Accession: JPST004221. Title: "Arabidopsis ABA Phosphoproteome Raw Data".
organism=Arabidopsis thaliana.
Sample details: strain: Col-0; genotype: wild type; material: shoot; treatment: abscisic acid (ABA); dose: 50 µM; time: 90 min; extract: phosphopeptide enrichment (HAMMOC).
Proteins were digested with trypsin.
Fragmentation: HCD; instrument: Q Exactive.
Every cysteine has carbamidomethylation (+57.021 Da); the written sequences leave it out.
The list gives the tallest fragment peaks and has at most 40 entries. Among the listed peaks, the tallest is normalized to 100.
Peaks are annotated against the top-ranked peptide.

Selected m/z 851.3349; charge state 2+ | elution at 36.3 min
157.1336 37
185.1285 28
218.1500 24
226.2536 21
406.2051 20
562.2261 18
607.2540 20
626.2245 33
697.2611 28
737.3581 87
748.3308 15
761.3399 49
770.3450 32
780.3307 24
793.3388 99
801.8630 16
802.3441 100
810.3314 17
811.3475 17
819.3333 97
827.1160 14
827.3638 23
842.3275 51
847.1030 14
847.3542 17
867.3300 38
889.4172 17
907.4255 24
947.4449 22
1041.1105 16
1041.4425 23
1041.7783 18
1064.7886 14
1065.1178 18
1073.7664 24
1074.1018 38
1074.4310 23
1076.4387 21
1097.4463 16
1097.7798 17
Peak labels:
406.21,y4
737.36,y7
1076.44,y10
607.25,y11++
626.22,b5
697.26,b6
907.43,y9-H3PO4
562.23,b5-CH4SO
867.33,b8-H3PO4
802.34,precursor-H3PO4++
819.33,precursor-CH4SO++
842.33,precursor-H2O++
Putative peptide: (pyro)-QTM(ox)EHATS(ph)PSFSGSR
Conf.: likely
Alternatives: (pyro)-QTM(ox)EHAT(ph)SPSFSGSR [unlikely]
Observed mass: 1700.655 Da